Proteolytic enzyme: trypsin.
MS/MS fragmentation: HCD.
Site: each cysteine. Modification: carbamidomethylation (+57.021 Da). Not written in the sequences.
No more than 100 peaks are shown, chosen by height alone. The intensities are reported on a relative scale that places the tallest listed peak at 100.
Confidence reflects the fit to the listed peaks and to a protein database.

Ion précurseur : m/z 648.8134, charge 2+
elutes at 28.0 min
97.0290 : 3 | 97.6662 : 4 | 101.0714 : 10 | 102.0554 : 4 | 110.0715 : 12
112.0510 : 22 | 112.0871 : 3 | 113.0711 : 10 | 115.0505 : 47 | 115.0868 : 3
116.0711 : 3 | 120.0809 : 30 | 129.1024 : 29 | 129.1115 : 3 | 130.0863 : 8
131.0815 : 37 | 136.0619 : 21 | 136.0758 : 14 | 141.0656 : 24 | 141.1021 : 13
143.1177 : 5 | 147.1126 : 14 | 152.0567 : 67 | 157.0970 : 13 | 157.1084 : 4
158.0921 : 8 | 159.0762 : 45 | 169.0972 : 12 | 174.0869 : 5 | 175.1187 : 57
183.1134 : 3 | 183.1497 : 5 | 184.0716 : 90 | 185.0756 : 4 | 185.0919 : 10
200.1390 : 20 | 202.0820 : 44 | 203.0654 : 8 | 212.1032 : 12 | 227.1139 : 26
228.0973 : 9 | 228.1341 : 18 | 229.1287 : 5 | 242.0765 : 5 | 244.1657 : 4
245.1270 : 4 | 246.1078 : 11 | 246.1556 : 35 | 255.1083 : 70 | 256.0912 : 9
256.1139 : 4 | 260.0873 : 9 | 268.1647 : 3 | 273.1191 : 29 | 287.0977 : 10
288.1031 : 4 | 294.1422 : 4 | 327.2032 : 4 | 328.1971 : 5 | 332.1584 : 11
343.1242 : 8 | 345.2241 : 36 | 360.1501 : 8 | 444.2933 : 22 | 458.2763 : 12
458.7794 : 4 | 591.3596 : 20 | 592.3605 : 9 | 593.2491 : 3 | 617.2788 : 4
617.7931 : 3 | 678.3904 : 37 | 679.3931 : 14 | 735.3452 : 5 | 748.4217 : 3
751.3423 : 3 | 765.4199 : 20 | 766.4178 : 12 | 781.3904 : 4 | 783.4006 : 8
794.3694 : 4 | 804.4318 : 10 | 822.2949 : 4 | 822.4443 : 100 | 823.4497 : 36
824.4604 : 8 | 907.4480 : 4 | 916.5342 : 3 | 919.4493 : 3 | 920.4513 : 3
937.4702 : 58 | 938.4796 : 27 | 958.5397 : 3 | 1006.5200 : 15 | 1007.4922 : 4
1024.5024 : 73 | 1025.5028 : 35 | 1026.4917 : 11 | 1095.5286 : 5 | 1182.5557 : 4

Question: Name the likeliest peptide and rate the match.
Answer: [Carbamyl]-ASASDGSSFVVAR (high, 99%)

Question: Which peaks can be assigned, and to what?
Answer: y8 822.4443 | b2-H2O 184.0716 | y10 1024.5024 | b3-H2O 255.1083 | y9 937.4702 | y1 175.1187 | b1 115.0505 | internal SA 159.0762 | b2 202.0820 | y6 678.3904 | internal SA-CO 131.0815 | y8 M+1 823.4497 | y3 345.2241 | y10 M+1 1025.5028 | y2 246.1556 | F immonium 120.0809 | b3 273.1191 | y9 M+1 938.4796 | internal SA-H2O 141.0656 | y4 444.2933 | y5 591.3596 | y7 765.4199 | y6 M+1 679.3931 | y7 M+1 766.4178 | a4 332.1584 | internal SAS 246.1078 | y8-H2O 804.4318 | internal SDG 260.0873 | y5 M+1 592.3605 | internal SAS-H2O 228.0973 | y1-NH3 158.0921 | b4 360.1501 | internal SD 203.0654 | y8 M+2 824.4604 | a2 174.0869 | y11 1095.5286 | y3-NH3 328.1971 | internal SDG-H2O 242.0765 | y2-NH3 229.1287 | b3-H2O M+1 256.1139 | a3 245.1270 | y1-H2O 157.1084 | b2-H2O M+1 185.0756 | R-NH3 immonium 112.0871 | y9-NH3 920.4513 | R immonium 129.1115

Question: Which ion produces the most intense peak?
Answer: m/z 822.4443 represents y8, namely the last 8 residues (GSSFVVAR), charge 1+.

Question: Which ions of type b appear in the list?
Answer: b1, b2, b3 and b4.